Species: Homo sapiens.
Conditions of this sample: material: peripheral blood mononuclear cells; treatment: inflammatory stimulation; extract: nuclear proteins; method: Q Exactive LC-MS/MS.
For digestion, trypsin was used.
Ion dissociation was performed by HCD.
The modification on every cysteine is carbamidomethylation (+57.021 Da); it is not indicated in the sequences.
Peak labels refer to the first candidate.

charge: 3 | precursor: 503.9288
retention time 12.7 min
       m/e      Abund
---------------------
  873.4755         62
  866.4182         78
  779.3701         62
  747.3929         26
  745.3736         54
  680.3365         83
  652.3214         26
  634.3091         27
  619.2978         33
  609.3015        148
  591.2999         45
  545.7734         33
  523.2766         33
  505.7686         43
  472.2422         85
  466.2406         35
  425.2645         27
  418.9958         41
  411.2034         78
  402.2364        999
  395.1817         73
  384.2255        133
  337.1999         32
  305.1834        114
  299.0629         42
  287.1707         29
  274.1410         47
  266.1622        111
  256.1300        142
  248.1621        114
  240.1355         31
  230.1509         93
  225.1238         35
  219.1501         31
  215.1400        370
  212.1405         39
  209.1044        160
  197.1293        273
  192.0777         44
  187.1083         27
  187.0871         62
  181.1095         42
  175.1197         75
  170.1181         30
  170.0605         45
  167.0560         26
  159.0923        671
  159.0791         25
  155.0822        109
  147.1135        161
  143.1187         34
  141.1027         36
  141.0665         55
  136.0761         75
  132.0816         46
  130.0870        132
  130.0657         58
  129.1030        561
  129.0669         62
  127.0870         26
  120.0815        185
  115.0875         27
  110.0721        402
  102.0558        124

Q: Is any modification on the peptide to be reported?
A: None.

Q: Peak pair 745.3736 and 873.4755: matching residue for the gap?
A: The difference is 128.1019, which corresponds to lysine (K), residue mass 128.0950.

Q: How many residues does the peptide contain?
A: The peptide has 13 residues.

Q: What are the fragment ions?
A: 147.11 = y1 +K, 248.16 = y2 +T, 305.18 = y3 +G, 402.24 = y4 +P, 745.37 = y7 +EVD, 873.48 = y8 +K, 505.77 = y9++ +H, 129.10 = y1-H2O, 130.09 = y1-NH3, 230.15 = y2-H2O, 287.17 = y3-H2O, 384.23 = y4-H2O, 225.12 = b2-H2O, 411.20 = b3-H2O, 619.30 = b5-H2O, 747.39 = b6-H2O, 545.77 = b9-H2O++, 102.06 = a1, 215.14 = a2, 127.09 = int PG-CO, 155.08 = int PG, 181.11 = int AH-CO, 209.10 = int AH, 256.13 = int PGT, 266.16 = int HK, 337.20 = int AHK, 395.18 = int WAH, 466.24 = int AHKE, 472.24 = int KEVD, 523.28 = int WAHK, 110.07 = imm. H, 159.09 = imm. W

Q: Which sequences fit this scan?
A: ELWAHKEVDPGTK
Est. probability: 99%
Also possible: none close

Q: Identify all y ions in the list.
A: y1, y2, y3, y4, y7, y8 and y9.

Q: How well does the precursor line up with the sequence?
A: Calculation gives m/z 503.9281, hence an error of +1.5 ppm.